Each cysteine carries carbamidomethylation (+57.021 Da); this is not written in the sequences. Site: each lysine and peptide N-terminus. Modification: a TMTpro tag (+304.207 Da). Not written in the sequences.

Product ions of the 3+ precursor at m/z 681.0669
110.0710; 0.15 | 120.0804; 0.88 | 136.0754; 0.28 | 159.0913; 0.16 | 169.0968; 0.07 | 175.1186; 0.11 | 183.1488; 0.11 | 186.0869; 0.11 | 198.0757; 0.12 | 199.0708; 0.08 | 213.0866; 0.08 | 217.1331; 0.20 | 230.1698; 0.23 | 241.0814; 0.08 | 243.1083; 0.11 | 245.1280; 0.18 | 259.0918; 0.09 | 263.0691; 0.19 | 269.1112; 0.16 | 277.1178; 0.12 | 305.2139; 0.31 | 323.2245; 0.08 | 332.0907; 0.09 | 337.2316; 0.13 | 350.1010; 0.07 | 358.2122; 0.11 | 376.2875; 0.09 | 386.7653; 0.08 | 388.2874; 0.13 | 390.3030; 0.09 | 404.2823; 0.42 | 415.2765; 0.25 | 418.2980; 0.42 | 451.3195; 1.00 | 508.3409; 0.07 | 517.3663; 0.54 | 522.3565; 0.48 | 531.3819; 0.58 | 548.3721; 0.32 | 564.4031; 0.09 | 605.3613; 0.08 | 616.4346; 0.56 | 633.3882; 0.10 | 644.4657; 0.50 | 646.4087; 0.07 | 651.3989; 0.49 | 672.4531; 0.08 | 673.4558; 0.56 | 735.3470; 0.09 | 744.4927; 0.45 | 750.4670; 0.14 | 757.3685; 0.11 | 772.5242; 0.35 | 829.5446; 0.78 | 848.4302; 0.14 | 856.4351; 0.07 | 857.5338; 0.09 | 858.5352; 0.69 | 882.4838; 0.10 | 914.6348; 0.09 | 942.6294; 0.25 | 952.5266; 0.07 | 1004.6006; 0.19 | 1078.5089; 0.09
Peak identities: y1 451.3195, y2 522.3565, y3 651.3989, y4 750.4670, y6 952.5266, b1 418.2980, b2 531.3819, b3 644.4657, b4 772.5242, b5 829.5446, b6 942.6294, y3-H2O 633.3882, a1 390.3030, a6 914.6348, int M[Oxidation]DS-H2O 332.0907, int M[Oxidation]DS 350.1010, cleaved tag 305.2139
Proposed sequence: LLLQGLM[Oxidation]DSVEAK 99%
Chemical formula: C78[13C]14H159N17[15N]4O27S; Calculated monoisotopic mass: 2040.1786 Da; Share of listed intensity explained: 39%; Backbone bonds with an ion: 11 of 12; Species: Mus musculus; Neutral mass: 2040.179 Da; Residues whose order the peaks leave open: D8-S9

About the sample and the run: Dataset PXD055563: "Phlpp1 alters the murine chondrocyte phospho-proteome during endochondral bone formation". Source species: Mus musculus. Recorded for this sample: material: chondrocytes; extract: total protein (unenriched); fraction: 04. The digest was prepared with trypsin. The instrument was Orbitrap Fusion Lumos.